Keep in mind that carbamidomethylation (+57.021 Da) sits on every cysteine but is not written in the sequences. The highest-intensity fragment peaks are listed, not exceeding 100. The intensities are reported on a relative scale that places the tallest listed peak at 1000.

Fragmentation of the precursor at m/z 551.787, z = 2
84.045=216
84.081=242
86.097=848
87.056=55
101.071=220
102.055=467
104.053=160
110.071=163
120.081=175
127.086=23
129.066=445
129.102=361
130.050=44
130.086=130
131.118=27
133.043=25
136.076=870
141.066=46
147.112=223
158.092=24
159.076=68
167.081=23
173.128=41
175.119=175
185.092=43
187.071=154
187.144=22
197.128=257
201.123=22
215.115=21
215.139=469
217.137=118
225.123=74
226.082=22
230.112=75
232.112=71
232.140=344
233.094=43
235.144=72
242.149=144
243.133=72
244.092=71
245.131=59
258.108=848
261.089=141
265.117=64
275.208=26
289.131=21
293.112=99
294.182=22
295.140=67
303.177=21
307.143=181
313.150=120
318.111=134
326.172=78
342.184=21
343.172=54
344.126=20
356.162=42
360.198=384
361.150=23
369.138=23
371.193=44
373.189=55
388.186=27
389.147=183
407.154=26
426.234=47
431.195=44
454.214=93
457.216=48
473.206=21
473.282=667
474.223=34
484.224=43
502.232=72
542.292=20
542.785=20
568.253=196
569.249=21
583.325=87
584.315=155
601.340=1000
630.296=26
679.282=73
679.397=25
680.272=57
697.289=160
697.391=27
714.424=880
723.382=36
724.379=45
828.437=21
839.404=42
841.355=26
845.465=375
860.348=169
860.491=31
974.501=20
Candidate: AGEMLQLQGR 99%
Modified residues: none | Taxon: Homo sapiens | Measured neutral mass: 1101.559 Da | Order not fixed by the main ion series: A1-G2
Annotated peaks: 84.045 (imm(E-H2O)); 86.097 (imm(L/I)); 101.071 (a2+); 102.055 (imm(E)); 104.053 (imm(M)); 129.066 (b2+); 158.092 (y1-NH3+); 159.076 (GE-CO internal); 175.119 (y1+); 187.071 (GE internal); 215.115 (y2-NH3+); 217.137 (ML-CO internal); 230.112 (a3+); 232.140 (y2+); 233.094 (EM-CO internal); 242.149 (LQ internal); 245.131 (ML internal); 258.108 (b3+); 261.089 (EM internal); 318.111 (GEM internal); 343.172 (y3-NH3+); 360.198 (y3+); 361.150 (a4+); 373.189 (MLQ internal); 389.147 (b4+); 431.195 (GEML internal); 473.282 (y4+); 484.224 (b5-H2O+); 502.232 (b5+); 542.785 (parent-H2O++); 584.315 (y5-NH3+); 601.340 (y5+); 630.296 (b6+); 697.391 (y6-NH3+); 714.424 (y6+); 828.437 (y7-NH3+); 845.465 (y7+); 974.501 (y8+)

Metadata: In terms of species, the sample is from Homo sapiens. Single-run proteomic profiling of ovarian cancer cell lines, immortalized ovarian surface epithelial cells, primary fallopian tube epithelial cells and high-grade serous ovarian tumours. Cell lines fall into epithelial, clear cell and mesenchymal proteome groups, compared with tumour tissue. Sample conditions: material: high-grade serous ovarian tumour tissue; clinical group: high-grade serous ovarian cancer. Digest: trypsin. The data were collected using HCD fragmentation.